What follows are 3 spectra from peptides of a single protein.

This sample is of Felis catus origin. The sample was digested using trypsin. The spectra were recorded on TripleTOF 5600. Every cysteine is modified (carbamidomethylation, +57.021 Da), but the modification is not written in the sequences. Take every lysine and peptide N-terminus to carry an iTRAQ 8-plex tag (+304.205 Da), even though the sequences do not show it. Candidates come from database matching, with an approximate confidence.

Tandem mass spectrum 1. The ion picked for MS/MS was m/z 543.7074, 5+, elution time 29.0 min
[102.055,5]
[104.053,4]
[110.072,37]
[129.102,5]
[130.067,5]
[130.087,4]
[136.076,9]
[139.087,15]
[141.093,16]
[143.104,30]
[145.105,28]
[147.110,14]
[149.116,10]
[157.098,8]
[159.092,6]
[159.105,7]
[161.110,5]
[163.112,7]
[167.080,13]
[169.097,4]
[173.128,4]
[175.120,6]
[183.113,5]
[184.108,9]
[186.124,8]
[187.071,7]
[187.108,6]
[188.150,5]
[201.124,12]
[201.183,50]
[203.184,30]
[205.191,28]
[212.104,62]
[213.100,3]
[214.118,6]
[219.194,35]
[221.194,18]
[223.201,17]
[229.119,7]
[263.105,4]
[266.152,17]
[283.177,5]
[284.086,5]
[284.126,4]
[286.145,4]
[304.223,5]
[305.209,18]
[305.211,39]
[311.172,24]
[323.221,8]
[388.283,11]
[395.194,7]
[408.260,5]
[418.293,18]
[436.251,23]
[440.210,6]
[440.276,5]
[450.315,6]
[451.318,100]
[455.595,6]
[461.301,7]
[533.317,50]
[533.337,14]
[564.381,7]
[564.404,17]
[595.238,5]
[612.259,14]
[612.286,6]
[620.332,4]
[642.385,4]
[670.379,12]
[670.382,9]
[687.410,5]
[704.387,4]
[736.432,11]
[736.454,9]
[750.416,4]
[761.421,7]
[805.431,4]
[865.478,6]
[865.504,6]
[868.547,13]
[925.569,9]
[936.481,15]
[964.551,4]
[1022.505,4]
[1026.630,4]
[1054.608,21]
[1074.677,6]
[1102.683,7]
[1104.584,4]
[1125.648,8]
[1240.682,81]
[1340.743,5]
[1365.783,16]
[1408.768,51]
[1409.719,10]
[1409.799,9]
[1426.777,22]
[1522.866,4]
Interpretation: MKGEADVSLPNVEGDLK
Estimated confidence: 99%
Assigned peaks:
451.32,y1
564.40,y2
736.45,y4
865.50,y5
964.55,y6
436.25,b1
868.55,b2
925.57,b3
1054.61,b4
1125.65,b5
1240.68,b6
670.38,b7++
1426.78,b8
1408.77,b8-H2O
1522.87,b9-NH3
761.42,b9-H2O++
408.26,a1
311.17,int(PNV)
440.21,int(PNVE)
612.26,int(PNVEGD)
102.06,immonium E
104.05,immonium M
305.21,tag ion

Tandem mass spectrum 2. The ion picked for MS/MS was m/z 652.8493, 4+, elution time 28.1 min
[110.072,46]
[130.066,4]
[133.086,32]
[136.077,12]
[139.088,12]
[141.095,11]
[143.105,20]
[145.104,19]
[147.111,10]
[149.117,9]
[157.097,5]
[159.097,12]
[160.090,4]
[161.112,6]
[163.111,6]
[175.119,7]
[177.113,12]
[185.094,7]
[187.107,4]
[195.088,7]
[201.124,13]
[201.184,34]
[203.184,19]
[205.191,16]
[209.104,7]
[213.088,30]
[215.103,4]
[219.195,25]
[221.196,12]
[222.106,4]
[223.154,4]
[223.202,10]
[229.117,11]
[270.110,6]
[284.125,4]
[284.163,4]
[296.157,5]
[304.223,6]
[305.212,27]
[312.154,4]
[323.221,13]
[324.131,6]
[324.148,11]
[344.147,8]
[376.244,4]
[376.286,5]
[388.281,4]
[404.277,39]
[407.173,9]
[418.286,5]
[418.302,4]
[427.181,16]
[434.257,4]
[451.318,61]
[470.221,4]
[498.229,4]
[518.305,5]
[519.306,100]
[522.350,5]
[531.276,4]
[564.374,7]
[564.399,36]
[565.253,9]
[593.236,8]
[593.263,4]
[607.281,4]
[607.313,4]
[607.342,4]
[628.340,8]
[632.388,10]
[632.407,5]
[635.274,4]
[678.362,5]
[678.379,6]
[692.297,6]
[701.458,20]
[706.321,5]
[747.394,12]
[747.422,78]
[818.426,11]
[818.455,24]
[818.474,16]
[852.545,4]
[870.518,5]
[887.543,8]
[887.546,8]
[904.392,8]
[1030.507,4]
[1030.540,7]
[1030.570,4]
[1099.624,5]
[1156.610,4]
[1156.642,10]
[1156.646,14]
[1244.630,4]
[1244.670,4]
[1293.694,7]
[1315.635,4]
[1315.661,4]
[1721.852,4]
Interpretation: VDIDAPDVDAHGPDWHLK
Estimated confidence: 90%
Assigned peaks:
451.32,y1
564.40,y2
701.46,y3
887.54,y4
1099.62,y6
1156.64,y7
1293.69,y8
404.28,b1
519.31,b2
632.39,b3
747.42,b4
818.46,b5
1030.54,b7
1244.63,b9
1315.66,b10
1721.85,b14
870.52,y4-NH3
376.29,a1
270.11,int(GPD)
284.13,int(DAP)
312.15,int(PDV)
324.13,int(DAH)
344.15,int(DID)
427.18,int(PDVD)
635.27,int(PDVDAH)
110.07,immonium H
305.21,tag ion

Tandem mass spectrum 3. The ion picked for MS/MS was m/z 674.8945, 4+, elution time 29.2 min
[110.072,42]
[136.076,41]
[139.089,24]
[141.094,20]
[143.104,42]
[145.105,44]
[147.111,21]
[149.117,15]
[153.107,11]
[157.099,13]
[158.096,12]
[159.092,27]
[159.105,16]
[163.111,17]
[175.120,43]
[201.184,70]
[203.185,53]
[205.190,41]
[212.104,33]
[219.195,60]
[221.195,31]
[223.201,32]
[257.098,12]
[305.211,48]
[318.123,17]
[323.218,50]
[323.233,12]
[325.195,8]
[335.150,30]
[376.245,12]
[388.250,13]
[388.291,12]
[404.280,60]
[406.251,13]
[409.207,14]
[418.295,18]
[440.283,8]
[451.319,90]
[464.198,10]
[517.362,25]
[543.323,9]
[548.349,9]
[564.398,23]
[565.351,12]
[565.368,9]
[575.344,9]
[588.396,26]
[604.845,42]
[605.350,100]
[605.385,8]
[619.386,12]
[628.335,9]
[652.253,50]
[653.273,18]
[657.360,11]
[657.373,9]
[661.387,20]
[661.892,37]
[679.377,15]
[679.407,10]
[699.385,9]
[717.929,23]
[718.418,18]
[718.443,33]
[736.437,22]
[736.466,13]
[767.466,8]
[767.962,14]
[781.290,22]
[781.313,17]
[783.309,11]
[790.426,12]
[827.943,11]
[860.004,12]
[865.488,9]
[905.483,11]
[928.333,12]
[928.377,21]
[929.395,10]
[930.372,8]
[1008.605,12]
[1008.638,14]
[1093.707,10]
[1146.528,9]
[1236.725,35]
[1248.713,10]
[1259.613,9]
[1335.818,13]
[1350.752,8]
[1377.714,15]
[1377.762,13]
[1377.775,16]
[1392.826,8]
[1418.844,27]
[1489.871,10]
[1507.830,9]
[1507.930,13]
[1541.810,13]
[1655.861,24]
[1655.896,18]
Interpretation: VKGDLDVTAPNLEGDLK
Estimated confidence: 99%
Assigned peaks:
451.32,y1
564.40,y2
736.44,y4
865.49,y5
404.28,b1
1008.64,b4
1236.73,b6
1335.82,b7
860.00,b11++
718.44,y4-H2O
1418.84,b8-H2O
1489.87,b9-H2O
305.21,tag ion

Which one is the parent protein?
AHNAK nucleoprotein (AHNAK, A0ABI8ARF9).